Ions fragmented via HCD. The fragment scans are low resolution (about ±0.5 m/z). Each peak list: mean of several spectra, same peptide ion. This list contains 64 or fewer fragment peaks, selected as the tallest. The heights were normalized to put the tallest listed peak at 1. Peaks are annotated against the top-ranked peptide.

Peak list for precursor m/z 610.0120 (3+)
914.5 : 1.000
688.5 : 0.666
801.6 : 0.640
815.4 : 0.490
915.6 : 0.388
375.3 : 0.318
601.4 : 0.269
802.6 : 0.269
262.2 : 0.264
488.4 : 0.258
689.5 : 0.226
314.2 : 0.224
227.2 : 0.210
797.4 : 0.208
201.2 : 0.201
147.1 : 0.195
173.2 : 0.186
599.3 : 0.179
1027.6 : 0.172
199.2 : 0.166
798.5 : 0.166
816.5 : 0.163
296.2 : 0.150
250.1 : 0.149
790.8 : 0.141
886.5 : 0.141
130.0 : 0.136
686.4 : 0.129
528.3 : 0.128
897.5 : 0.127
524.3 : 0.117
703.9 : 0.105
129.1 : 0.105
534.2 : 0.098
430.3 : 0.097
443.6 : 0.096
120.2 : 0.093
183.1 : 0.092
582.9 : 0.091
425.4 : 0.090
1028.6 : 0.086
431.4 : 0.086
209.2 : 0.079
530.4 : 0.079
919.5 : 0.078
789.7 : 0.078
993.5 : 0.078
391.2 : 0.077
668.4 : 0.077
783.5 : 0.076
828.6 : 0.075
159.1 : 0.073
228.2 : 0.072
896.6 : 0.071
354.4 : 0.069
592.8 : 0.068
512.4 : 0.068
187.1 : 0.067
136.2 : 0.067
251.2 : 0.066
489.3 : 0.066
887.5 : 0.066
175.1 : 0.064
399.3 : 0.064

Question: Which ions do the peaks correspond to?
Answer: 147.1: y1, 262.2: y2, 375.3: y3, 488.4: y4, 601.4: y5, 688.5: y6, 801.6: y7, 391.2: b3, 528.3: b4, 599.3: b5, 686.4: b6, 815.4: b7, 914.5: b8, 1027.6: b9, 129.1: y1-H2O, 783.5: y7-H2O, 668.4: b6-H2O, 797.4: b7-H2O, 250.1: a2, 136.2: immonium Y, 489.3: y4 13C, 689.5: y6 13C, 802.6: y7 13C, 816.5: b7 13C, 915.6: b8 13C, 1028.6: b9 13C

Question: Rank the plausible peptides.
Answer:
  NYIHASEVILSILLDK	99%

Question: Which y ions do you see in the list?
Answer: y1, y2, y3, y4, y5, y6 and y7.